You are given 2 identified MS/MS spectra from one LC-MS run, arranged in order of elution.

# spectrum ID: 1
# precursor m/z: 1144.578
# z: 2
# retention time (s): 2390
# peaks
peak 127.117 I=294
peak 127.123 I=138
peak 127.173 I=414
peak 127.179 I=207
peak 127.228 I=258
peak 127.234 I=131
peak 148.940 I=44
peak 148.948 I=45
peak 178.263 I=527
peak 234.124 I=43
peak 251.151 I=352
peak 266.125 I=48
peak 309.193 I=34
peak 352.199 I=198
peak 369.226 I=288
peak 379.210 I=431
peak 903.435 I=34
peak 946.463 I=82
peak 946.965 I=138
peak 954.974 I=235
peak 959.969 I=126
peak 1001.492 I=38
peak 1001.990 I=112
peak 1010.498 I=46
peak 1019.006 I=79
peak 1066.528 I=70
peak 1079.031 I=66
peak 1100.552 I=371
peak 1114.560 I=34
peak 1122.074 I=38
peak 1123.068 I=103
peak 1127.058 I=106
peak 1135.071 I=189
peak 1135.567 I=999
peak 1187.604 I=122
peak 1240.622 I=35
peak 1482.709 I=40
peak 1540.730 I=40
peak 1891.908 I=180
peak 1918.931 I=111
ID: IHQPGGQANQRPQQSYQPPR via the M+1 peak
Confidence in the match: 0.90
Monoisotopic mass: 2286.1366 Da
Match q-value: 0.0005
Source protein: Translation initiation factor IF-2 (infB, Q2KDZ5)
Protein positions: 92-111
Protein's organism: Rhizobium etli
Assignments:
b2: 251.151
internal-HQ: 266.125
y3-NH3: 352.199
y3: 369.226
b3: 379.210
y17-NH3++: 946.463
y17-NH3++ M+1: 946.965
y17++: 954.974
b17++: 959.969
y18-NH3++: 1010.498
y18++: 1019.006
y19-NH3++: 1079.031
y9: 1100.552
precursor-H2O++: 1135.071
precursor-NH3++: 1135.567
b11: 1187.604
y17-NH3: 1891.908
b17: 1918.931

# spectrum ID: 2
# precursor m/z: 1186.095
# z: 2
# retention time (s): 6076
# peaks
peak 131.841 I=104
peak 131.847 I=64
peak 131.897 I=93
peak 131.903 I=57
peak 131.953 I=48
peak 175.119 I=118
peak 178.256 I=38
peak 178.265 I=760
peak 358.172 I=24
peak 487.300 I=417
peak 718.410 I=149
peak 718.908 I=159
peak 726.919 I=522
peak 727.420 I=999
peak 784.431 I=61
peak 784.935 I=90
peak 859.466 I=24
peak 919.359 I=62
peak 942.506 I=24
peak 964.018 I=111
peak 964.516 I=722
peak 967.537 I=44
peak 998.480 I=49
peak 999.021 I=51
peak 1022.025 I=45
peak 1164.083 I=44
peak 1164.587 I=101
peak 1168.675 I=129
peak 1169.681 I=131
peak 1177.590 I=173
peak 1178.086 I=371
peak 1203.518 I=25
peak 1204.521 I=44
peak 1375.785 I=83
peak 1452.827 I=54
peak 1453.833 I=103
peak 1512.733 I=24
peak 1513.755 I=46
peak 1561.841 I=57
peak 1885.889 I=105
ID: SNQNTC[Carbamidomethyl]VN[Deamidated]QRPLVTVGDVVNR
Confidence in the match: 0.85
Monoisotopic mass: 2370.1710 Da
Source protein: DNA-directed RNA polymerase subunit beta (rpoB, Q2K9M4)
Protein positions: 768-788
Protein's organism: Rhizobium etli
Assignments:
y1: 175.119
y4: 487.300
y13-NH3++: 718.410
y13-NH3++ M+1: 718.908
y13++: 726.919
y14++: 784.431
y14++ M+1: 784.935
y8: 859.466
b8: 919.359
y11: 1168.675
y11 M+1: 1169.681
precursor-NH3++: 1177.590
precursor-NH3++ M+1: 1178.086
b10: 1203.518
y13: 1452.827
b13: 1512.733

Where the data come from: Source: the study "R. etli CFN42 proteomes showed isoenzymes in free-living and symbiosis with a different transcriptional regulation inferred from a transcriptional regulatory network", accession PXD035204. Species: Rhizobium etli CFN 42. Recorded for this sample: strain: CFN42; material: free-living cells; setting: free-living culture; time: 6 h growth; medium: minimal medium with ammonium chloride and succinate. Digestion: trypsin. Which instrument and fragmentation? LTQ and HCD.